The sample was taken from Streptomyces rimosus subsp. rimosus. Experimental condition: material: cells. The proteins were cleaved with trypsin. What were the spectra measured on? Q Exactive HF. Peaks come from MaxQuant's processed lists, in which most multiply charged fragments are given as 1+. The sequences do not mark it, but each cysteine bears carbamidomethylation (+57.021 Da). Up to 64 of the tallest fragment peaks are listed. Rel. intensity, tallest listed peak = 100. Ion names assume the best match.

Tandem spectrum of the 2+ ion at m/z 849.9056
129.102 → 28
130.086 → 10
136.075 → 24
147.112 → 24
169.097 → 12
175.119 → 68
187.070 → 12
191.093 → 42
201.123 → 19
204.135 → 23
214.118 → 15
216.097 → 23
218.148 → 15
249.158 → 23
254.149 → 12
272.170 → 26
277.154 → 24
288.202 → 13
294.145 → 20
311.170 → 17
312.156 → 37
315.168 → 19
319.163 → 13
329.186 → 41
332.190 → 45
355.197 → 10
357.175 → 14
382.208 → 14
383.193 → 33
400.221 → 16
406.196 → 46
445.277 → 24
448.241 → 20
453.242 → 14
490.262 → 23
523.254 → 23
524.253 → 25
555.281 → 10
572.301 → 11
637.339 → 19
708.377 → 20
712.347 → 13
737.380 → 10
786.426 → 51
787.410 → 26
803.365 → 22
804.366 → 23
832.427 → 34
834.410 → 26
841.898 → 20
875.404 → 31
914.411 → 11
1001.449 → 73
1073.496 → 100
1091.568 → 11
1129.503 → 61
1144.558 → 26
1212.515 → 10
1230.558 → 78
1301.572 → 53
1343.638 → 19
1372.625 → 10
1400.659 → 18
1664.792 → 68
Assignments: y1+ at 175.119, b2+ at 187.070, b4+ at 357.175, b6+ at 555.281, y8+ at 803.365, y11+ at 1073.496
Match: DALGPTAAQAGSENSPGR
Confidence: high, 90%
Chemical formula: C68H111N23O28
Theoretical neutral mass: 1697.7969 Da
Protein match: Alanine--tRNA ligase (alaS2, A0ABY3ZA84)
Residues: 585-602
Species: Streptomyces rimosus
Measured neutral mass: 1697.797 Da
Residues the ladder does not order: D1-A2, L3-G4, P5-T6, A8-A10, G11-G17